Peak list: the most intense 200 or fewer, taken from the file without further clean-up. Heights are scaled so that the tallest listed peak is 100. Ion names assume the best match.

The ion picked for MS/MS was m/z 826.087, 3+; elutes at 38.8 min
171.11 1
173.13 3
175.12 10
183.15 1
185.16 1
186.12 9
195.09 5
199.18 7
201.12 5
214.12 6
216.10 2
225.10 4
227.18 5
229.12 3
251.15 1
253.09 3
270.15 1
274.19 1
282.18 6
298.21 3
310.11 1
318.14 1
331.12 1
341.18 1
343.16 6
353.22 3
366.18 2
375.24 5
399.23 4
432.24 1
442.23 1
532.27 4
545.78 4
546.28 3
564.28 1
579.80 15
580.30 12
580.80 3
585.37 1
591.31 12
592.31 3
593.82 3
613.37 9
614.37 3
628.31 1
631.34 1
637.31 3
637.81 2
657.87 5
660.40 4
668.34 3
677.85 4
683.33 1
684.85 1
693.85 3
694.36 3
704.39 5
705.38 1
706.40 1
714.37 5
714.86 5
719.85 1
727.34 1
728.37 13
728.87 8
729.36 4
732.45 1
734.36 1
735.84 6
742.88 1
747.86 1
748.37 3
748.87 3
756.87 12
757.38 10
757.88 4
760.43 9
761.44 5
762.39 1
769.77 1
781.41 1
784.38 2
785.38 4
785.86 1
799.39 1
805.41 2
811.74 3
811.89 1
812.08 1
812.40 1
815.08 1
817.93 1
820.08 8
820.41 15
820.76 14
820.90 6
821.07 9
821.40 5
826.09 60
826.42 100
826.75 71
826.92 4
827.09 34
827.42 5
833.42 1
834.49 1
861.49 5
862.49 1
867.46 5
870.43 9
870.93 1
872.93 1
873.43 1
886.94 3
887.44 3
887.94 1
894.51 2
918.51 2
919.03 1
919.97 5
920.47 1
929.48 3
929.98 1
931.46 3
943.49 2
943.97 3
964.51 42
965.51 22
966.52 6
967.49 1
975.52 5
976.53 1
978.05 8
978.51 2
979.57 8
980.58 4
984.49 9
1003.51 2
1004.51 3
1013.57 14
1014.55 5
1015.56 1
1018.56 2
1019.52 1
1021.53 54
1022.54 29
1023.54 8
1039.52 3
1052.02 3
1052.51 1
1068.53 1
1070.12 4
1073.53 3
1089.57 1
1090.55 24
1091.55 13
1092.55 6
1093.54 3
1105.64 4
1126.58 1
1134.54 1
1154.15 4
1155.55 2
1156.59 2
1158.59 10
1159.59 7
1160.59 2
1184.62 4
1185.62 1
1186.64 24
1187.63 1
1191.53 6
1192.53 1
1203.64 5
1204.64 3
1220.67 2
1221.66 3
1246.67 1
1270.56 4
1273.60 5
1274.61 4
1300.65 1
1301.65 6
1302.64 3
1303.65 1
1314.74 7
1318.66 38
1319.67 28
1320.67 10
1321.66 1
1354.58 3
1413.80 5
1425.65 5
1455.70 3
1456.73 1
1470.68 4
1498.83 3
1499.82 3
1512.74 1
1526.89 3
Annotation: 175.12 -> y1 +R; 274.19 -> y2 +V; 375.24 -> y3 +T; 591.31 -> y5 +SE; 704.39 -> y6 +I; 867.46 -> y7 +Y; 964.51 -> y8 +P; 1021.53 -> y9 +G; 1158.59 -> y10 +H; 579.80 -> y10++; 1273.60 -> y11 +D; 637.31 -> y11++; 693.85 -> y12++ +L; 1039.52 -> y18++; 399.23 -> b3 +RIE; 613.37 -> b5 +TL; 760.43 -> b6 +F; 861.49 -> b7 +T; 975.52 -> b8 +N; 1090.55 -> b9 +D; 545.78 -> b9++; 1203.64 -> b10 +L; 1318.66 -> b11 +D; 1455.70 -> b12 +H; 728.37 -> b12++; 1512.74 -> b13 +G; 756.87 -> b13++; 805.41 -> b14++ +P; 886.94 -> b15++ +Y; 1003.51 -> y9-H2O; 1004.51 -> y9-NH3; 628.31 -> y11-H2O++; 684.85 -> y12-H2O++; 799.39 -> y14-H2O++; 1073.53 -> b9-NH3; 1300.65 -> b11-H2O; 1301.65 -> b11-NH3; 719.85 -> b12-NH3++; 747.86 -> b13-H2O++; 748.37 -> b13-NH3++; 585.37 -> a5; 732.45 -> a6; 820.08 -> prec-H2O+++; 820.41 -> prec-NH3+++; 826.09 -> prec+++; 173.13 -> int(IS-CO); 195.09 -> int(HG); 201.12 -> int(IS); 216.10 -> int(TN); 225.10 -> int(DH-CO); 229.12 -> int(DL); 253.09 -> int(DH); 310.11 -> int(DHG); 318.14 -> int(GPY); 331.12 -> int(TND); 343.16 -> int(NDL); 366.18 -> int(LDH); 546.28 -> b9++ M+1; 580.30 -> y10++ M+1; 580.80 -> y10++ M+2; 592.31 -> y5 M+1; 637.81 -> y11++ M+1; 694.36 -> y12++ M+1; 728.87 -> b12++ M+1; 729.36 -> b12++ M+2; 748.87 -> b13-NH3++ M+1; 757.38 -> b13++ M+1; 757.88 -> b13++ M+2; 826.42 -> prec+++ M+1; 826.75 -> prec+++ M+2; 827.09 -> prec+++ M+3; 862.49 -> b7 M+1; 887.44 -> b15++ M+1; 887.94 -> b15++ M+2; 965.51 -> y8 M+1; 966.52 -> y8 M+2; 976.53 -> b8 M+1; 1022.54 -> y9 M+1; 1023.54 -> y9 M+2; 1091.55 -> b9 M+1; 1092.55 -> b9 M+2; 1159.59 -> y10 M+1; 1160.59 -> y10 M+2; 1204.64 -> b10 M+1; 1274.61 -> y11 M+1; 1319.67 -> b11 M+1; 1320.67 -> b11 M+2; 1321.66 -> b11 M+3
Sequences that fit: {"RIETLFTNDLDHGPYISETVR": "confident"}
PTMs: none; Matched intensity: 70%; Backbone bonds with an ion: 16 of 20; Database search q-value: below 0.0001; Measured neutral mass: 2475.239 Da; Order not fixed by the main ion series: R1-E3, T4-L5, S17-E18

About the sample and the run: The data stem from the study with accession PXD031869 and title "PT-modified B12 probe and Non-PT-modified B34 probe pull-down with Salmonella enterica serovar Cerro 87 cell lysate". Organism: Salmonella enterica subsp. enterica serovar Cerro. Recorded for this sample: strain: Cerro 87; material: cell lysate pull-down; medium: LB; treatment: PT-modified DNA probe B12 pull-down. The digesting enzyme was trypsin. What were the spectra measured on? Q Exactive.